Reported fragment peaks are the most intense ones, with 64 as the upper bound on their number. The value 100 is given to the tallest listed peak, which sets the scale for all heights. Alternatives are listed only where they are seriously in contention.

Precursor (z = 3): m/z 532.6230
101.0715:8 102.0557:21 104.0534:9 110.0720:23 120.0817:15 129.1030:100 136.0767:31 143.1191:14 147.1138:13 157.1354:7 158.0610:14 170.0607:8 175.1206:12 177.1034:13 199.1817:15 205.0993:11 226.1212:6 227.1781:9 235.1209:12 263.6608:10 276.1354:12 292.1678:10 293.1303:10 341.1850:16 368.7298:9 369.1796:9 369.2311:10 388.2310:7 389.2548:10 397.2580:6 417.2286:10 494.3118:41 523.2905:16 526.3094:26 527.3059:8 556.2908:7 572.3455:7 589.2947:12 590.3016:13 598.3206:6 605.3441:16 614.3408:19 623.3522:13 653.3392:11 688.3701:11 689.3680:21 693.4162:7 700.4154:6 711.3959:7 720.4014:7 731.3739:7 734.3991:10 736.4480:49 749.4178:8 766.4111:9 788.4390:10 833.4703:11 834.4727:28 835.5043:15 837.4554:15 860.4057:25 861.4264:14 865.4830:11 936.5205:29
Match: [-17.0265]-QSAVYKAEIEPHLK
Probability: 99%
Modifications: cyclisation to pyroglutamate on the N-terminus
Formula: C73H114N18O22
Explained intensity: 39%
Bond coverage: 7 of 13
Precursor neutral mass: 1594.847 Da
Residues the ladder does not order: Q1-V4, Y5-K6, E8-I9, H12-L13
Peak assignments: 147.1138 (y1+) | 397.2580 (y3+) | 494.3118 (y4+) | 623.3522 (y5+) | 865.4830 (y7+) | 936.5205 (y8+) | 614.3408 (y10++) | 369.1796 (b4+) | 731.3739 (b7+) | 129.1030 (y1-H2O+) | 605.3441 (y5-H2O+) | 734.3991 (y13-NH3++) | 341.1850 (a4+) | 101.0715 (imm(Q)) | 102.0557 (imm(E)) | 110.0720 (imm(H)) | 136.0767 (imm(Y))

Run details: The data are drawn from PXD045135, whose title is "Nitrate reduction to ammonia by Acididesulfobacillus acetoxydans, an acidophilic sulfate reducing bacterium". Biological source: Acididesulfobacillus acetoxydans. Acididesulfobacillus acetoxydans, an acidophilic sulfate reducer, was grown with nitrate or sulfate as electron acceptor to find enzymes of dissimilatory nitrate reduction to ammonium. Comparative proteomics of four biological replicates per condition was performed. Recorded for this sample: strain: DSM 29876; material: cells; medium: anoxic basal medium with glycerol and yeast extract; time: mid-exponential phase; treatment: sulfate as electron acceptor (20 mM sulfate). The digest was prepared with trypsin. Recorded with HCD fragmentation (instrument: Orbitrap Exploris 480).